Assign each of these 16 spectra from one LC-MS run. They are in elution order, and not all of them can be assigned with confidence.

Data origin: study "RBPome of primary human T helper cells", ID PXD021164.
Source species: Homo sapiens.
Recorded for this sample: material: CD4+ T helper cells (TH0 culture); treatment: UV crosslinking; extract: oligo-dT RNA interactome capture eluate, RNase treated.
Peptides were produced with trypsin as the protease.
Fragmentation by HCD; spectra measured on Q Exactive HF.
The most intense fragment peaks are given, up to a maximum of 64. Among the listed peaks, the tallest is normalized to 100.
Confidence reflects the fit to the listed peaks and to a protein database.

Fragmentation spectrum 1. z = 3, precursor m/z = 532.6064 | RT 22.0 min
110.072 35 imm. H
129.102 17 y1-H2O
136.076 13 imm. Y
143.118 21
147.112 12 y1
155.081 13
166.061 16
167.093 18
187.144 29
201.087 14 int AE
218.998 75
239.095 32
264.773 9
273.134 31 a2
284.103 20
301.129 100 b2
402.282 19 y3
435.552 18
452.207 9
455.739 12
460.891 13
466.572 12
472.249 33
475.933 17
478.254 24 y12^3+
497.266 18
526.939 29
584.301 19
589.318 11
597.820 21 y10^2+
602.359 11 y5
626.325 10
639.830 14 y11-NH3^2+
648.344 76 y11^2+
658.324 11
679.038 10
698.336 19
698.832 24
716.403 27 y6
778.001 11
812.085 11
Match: YHTINGH(+57.02)NAEVRK
Posterior probability: 0.70

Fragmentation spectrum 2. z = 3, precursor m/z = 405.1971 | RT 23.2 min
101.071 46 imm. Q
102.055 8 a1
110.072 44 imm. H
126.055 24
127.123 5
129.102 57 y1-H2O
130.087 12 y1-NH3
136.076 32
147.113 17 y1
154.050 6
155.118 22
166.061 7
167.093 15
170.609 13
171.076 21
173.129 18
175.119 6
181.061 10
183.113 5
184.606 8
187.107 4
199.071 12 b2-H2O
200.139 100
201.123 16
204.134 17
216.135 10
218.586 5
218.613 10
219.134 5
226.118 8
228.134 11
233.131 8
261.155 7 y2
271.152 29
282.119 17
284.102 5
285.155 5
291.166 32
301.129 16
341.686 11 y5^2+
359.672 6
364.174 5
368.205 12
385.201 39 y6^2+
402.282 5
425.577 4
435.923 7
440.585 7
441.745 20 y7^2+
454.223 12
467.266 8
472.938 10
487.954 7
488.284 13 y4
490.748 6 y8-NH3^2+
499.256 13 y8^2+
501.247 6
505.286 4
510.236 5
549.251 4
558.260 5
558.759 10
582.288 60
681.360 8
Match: ESDLSH(+57.02)VQNK
Posterior probability: 0.90
Calculated monoisotopic mass: 1212.5735 Da; Share of listed intensity explained: 31%; Bonds covered: 7 of 9

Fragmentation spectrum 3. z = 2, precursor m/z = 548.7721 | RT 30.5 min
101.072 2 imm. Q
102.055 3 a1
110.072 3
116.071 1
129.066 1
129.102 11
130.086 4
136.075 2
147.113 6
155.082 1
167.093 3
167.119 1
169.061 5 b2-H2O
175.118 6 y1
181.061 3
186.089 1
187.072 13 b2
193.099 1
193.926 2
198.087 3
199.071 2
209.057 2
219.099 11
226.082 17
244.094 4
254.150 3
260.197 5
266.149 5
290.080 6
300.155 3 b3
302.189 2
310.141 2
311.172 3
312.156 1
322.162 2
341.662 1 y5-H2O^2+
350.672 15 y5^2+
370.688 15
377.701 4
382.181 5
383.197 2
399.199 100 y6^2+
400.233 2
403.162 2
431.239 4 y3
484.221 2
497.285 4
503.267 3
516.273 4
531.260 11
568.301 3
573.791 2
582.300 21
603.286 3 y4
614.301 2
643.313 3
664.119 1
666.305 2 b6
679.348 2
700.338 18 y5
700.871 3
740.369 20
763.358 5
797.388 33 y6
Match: EGIPPD(+57.02)QQR
Posterior probability: 0.75

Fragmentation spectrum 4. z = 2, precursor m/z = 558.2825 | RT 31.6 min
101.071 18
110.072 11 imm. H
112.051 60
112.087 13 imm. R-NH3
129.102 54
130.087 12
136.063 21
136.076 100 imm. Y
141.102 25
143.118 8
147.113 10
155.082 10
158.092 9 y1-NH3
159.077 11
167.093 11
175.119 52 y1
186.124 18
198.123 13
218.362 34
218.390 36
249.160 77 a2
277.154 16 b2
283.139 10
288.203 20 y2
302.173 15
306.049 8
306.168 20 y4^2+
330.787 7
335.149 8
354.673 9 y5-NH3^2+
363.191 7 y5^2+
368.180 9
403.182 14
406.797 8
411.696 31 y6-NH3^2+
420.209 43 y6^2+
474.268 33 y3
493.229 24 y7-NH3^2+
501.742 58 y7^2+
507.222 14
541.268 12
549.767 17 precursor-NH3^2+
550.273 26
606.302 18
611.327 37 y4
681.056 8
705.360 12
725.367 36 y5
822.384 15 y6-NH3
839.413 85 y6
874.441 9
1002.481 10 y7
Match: LYNNHE(+57.02)IR
Posterior probability: 0.65
Other candidates: LYNNH(+57.02)EIR (prob. 0.05)
Too few site-determining ions to place the modification firmly.

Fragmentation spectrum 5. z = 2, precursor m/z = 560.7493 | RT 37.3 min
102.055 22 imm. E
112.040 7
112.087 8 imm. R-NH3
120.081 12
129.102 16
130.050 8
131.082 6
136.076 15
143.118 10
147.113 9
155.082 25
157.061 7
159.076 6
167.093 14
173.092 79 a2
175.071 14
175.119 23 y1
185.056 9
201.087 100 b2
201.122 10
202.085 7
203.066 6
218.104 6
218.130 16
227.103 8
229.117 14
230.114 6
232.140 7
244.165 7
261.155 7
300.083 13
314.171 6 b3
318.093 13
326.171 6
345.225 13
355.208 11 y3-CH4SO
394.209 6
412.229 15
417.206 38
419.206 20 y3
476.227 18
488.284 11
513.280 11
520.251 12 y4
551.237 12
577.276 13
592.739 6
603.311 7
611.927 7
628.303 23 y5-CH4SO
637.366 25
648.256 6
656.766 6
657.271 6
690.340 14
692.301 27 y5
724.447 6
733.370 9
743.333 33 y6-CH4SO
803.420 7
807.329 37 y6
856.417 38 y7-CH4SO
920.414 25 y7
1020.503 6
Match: AELDD(+57.02)TPM(+15.99)R
Posterior probability: 0.65

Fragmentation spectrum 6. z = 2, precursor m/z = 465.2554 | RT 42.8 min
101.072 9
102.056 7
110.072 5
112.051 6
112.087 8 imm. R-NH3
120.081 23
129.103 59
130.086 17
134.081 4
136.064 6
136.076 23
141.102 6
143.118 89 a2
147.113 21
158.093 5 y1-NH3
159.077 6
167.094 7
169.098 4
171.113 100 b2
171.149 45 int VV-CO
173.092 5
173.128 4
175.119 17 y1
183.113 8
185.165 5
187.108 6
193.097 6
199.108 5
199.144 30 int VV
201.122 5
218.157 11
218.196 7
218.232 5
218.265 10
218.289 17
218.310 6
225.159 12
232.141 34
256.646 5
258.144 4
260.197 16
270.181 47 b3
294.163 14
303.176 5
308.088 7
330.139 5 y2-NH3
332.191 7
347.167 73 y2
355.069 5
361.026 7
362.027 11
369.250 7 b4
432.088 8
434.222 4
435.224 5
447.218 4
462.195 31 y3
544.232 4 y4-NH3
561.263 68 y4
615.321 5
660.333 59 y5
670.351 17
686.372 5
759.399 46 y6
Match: AVVVVDD(+57.02)R
Posterior probability: 0.75

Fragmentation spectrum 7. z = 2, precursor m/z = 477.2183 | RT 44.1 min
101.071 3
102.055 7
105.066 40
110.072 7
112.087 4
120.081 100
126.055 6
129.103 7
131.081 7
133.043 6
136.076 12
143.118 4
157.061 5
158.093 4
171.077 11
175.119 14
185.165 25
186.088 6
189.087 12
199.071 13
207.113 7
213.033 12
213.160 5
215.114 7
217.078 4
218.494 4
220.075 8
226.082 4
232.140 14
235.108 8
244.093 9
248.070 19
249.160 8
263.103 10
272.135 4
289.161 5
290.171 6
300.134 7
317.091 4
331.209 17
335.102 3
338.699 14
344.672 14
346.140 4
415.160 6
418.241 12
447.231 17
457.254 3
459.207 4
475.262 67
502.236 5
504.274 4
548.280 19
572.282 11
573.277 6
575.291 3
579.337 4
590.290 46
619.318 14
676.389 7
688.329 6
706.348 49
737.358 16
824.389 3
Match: no confident match

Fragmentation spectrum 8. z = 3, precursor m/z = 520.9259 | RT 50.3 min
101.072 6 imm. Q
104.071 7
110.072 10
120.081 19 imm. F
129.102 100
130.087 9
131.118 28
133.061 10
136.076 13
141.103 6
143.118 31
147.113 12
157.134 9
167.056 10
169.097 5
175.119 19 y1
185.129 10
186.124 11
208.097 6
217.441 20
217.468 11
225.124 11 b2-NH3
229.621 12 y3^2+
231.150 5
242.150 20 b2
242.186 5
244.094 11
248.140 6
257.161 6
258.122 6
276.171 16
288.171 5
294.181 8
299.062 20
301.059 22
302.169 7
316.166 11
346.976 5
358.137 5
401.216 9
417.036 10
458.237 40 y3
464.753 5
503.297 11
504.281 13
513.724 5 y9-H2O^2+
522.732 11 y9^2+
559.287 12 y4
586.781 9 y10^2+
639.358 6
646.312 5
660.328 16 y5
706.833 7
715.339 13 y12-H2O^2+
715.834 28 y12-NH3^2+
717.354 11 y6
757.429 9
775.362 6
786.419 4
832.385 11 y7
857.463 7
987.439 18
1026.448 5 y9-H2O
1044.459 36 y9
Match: IQFKPDDGTTPE(+57.02)R
Posterior probability: 0.75

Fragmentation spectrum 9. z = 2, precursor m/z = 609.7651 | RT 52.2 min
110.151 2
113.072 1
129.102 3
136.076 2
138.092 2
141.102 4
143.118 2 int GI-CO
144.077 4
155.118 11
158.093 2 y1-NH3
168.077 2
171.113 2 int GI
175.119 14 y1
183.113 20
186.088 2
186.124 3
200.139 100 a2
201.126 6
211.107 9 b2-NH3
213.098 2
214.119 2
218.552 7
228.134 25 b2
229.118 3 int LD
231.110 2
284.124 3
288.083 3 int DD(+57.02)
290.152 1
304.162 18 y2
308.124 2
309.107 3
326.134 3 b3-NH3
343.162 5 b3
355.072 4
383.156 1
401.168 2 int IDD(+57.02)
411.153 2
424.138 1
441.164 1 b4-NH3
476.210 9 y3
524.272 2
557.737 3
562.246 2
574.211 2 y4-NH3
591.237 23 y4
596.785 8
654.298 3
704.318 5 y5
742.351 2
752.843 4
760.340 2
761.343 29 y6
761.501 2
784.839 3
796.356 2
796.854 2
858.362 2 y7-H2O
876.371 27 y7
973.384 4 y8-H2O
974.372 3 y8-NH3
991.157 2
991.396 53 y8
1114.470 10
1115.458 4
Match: NLDDGIDD(+57.02)ER
Posterior probability: 0.75

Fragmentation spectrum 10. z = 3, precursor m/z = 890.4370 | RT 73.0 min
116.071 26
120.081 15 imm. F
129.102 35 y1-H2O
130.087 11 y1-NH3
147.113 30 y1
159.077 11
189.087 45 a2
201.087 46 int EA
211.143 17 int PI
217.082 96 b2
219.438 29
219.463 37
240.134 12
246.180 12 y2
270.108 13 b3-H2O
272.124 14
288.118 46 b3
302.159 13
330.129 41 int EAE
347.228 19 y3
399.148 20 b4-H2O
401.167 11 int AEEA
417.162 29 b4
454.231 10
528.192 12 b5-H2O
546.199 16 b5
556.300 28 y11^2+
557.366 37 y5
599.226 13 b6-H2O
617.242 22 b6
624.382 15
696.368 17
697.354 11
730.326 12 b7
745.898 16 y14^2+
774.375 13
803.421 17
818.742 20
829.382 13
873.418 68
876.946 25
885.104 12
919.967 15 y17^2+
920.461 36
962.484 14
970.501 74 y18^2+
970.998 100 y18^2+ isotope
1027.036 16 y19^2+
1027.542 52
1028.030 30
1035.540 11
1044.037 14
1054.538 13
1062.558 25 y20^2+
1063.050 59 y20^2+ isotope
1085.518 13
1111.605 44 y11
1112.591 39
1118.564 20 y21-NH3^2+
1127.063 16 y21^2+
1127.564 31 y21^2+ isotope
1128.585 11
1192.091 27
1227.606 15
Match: SEAEEAITSFNGH(+57.02)KPPGSSEPITVK
Posterior probability: 0.70

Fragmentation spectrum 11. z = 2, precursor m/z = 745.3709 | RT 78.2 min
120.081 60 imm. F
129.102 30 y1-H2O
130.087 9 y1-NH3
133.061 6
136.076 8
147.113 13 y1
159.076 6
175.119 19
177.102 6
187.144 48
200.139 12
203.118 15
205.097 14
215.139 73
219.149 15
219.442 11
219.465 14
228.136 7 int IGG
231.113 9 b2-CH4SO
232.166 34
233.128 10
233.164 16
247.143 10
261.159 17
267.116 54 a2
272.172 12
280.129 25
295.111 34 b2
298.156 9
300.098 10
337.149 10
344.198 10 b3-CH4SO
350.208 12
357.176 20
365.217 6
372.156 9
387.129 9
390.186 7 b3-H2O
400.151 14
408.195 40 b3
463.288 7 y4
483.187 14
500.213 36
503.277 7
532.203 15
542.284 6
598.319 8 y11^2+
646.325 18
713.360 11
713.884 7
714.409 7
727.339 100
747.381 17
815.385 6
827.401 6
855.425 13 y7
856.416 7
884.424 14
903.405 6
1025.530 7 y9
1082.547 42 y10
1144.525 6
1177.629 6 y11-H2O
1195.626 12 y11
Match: M(+15.99)FIGGLSW(+3.99)DTSKK
Posterior probability: 0.85
Calculated monoisotopic mass: 1488.7283 Da; Share of listed intensity explained: 33%; Bonds covered: 6 of 12

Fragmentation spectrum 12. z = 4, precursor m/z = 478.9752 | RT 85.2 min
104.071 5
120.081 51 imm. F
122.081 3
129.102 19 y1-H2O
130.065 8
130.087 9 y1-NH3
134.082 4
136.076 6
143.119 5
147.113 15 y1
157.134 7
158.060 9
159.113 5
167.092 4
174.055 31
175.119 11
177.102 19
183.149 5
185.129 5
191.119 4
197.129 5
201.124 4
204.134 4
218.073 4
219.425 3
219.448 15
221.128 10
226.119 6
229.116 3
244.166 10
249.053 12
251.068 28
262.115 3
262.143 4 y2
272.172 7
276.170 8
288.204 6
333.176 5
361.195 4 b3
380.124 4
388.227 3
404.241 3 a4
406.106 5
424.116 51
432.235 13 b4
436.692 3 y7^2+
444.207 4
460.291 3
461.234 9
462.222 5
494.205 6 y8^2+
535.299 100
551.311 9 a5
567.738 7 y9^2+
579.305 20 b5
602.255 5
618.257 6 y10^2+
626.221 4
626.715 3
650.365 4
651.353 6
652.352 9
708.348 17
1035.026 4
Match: RGFAFVTFDDH(+57.02)DSVDK
Posterior probability: 0.45
Other candidates: RGFAFVTFDDHD(+57.02)SVDK (prob. 0.10); RGFAFVTFDD(+57.02)HDSVDK (prob. 0.10)
Too few site-determining ions to place the modification firmly.

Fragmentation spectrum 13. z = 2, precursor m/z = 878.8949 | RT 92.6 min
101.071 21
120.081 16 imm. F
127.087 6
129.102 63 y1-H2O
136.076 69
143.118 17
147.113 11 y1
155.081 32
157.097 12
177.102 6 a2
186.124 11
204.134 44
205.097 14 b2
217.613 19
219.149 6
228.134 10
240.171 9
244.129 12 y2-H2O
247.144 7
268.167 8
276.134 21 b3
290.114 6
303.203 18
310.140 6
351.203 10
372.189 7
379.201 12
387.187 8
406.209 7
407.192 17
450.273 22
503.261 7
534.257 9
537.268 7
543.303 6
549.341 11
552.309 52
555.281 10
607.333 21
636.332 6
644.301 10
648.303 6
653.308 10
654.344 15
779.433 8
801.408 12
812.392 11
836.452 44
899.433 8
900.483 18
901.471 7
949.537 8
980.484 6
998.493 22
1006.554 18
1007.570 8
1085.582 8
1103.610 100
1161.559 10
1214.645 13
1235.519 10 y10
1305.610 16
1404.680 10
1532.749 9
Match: GFAFVTFDDH(+57.02)DSVDK
Posterior probability: 0.20
Other candidates: GFAFVTFDDHD(+57.02)SVDK (prob. 0.05); GFAFVTFD(+57.02)DHDSVDK (prob. 0.05); GFAFVTFDD(+57.02)HDSVDK (prob. 0.05)
Too few site-determining ions to place the modification firmly.

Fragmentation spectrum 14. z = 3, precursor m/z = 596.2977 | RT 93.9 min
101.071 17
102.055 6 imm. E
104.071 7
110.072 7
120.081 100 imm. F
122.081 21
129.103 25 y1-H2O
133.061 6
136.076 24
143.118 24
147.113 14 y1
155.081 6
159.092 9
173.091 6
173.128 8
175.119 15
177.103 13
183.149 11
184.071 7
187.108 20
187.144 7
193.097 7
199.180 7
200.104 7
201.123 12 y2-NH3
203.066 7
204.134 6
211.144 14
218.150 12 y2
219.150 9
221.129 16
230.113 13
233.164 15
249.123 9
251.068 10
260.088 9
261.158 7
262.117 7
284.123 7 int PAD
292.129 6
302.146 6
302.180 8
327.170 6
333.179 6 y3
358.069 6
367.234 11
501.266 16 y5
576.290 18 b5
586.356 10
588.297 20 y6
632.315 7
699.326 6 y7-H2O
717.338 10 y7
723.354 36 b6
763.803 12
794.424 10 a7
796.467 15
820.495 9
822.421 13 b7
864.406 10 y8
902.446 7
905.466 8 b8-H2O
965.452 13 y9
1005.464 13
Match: (+57.02)-SRGFAFVTFESPADAK
Posterior probability: 0.65

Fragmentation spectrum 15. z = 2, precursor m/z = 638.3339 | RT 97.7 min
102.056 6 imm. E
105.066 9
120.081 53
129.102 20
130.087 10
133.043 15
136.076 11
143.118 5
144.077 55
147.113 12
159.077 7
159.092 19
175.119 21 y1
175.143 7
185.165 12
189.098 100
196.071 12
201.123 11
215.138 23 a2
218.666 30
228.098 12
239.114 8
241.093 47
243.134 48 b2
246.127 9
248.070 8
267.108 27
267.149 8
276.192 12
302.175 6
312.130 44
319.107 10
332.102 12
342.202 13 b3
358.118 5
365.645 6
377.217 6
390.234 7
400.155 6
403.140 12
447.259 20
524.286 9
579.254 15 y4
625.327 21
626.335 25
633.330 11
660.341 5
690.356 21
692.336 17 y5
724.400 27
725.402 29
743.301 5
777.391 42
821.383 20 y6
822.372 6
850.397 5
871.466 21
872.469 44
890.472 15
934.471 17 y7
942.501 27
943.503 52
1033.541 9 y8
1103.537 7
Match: IEVIEIMTD(+57.02)R
Posterior probability: 0.70
Other candidates: IEVIEIM(+57.02)TDR (prob. 0.05)
Too few site-determining ions to place the modification firmly.

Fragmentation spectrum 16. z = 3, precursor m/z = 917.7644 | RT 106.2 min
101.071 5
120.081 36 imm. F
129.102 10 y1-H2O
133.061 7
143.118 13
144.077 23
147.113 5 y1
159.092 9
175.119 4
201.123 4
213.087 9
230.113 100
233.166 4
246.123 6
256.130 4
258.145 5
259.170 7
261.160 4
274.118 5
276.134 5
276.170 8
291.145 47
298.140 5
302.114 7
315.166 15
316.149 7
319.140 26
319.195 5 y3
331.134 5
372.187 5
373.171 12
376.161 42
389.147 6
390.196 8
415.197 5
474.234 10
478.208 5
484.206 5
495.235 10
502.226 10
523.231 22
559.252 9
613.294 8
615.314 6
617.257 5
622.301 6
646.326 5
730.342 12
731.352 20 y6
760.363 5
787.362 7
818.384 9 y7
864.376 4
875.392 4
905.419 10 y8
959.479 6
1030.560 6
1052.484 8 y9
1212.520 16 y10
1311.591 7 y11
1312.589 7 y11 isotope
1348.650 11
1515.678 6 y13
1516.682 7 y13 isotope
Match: VM(+15.99)LEDGRSKGFGFVC(+57.02)FSSPE(+57.02)EATK
Posterior probability: 0.20
Other candidates: VM(+15.99)LEDGRSKGFGFVC(+57.02)FSSPEE(+57.02)ATK (prob. 0.20)
Too few site-determining ions to place the modification firmly.